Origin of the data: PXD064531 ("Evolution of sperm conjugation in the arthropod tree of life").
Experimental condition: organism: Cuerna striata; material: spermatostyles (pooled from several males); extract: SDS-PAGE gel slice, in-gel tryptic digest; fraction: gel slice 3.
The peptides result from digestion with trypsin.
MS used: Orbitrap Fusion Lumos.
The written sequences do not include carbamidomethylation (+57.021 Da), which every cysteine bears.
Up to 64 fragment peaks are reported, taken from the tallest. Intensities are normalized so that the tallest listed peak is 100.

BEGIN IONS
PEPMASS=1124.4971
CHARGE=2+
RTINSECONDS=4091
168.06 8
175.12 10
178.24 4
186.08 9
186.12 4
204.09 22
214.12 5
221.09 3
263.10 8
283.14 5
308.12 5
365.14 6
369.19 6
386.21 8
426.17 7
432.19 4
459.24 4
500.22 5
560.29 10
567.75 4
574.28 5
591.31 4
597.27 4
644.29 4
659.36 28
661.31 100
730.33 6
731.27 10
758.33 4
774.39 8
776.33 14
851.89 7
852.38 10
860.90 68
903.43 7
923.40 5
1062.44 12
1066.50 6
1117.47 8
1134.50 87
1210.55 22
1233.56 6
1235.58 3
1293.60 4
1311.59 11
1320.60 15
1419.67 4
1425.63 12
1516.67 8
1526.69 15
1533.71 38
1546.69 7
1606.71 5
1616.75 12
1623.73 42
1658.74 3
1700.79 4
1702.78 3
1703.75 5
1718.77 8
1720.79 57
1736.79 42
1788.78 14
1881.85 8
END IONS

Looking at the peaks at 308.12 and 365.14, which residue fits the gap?
For a gap of 57.02, the match is glycine (G), with residue mass 57.02.

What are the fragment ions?
175.12 = y1; 308.12 = b3; 365.14 = b4; 459.24 = y3; 560.29 = y4; 597.27 = y10-NH3++; 659.36 = y5; 774.39 = y6; 851.89 = y15-H2O++; 852.38 = y15-NH3++; 860.90 = y15++; 903.43 = y7; 1066.50 = y8; 1210.55 = y10; 1311.59 = y11; 1425.63 = y12; 1526.69 = y13; 1606.71 = y14-NH3; 1623.73 = y14; 1702.78 = y15-H2O; 1703.75 = y15-NH3; 1720.79 = y15

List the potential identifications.
SGYGYPPTNTSGYEDVTFHR
Reliability: 99%
Runners-up: none

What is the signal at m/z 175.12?
What appears at m/z 175.12 is y1, namely the last residue (R), charge 1+.

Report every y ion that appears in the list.
y1, y3, y4, y5, y6, y7, y8, y10, y11, y12, y13, y14 and y15.